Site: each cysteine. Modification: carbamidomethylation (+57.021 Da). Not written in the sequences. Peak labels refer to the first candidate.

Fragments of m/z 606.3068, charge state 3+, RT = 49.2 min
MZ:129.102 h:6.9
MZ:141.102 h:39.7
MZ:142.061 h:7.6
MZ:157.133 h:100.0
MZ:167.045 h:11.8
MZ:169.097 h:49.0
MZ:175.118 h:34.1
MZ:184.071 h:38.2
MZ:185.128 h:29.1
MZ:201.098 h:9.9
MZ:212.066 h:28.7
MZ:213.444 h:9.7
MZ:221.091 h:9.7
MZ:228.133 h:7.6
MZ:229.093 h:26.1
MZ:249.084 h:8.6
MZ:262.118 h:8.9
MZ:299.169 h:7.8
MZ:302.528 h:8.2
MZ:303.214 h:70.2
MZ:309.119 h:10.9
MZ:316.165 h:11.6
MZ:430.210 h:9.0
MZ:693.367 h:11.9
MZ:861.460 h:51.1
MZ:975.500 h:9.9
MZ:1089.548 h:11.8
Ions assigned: [(141.102, "int(PA-CO)"), (157.133, "a2+"), (169.097, "int(PA)"), (175.118, "y1+"), (185.128, "b2+"), (201.098, "int(NN-CO)"), (228.133, "int(LN)"), (229.093, "int(NN)"), (262.118, "int(FN)"), (299.169, "b3+"), (303.214, "y2+"), (316.165, "int(PAF)"), (430.210, "int(NPAF)"), (693.367, "y5+"), (861.460, "y7+"), (975.500, "y8+"), (1089.548, "y9+")]
Rank 1: ALNNPAFNNPAFQDKR
How sure: very strong, 99%
Calculated monoisotopic mass: 1815.9016 Da; Bonds covered: 8 of 15

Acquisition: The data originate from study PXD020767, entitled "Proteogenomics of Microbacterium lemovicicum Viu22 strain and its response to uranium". Organism(s): Microbacterium sp. LEw-1055. Sample details: strain: Viu22. Proteins were digested with trypsin. The measurements were made on Q Exactive HF.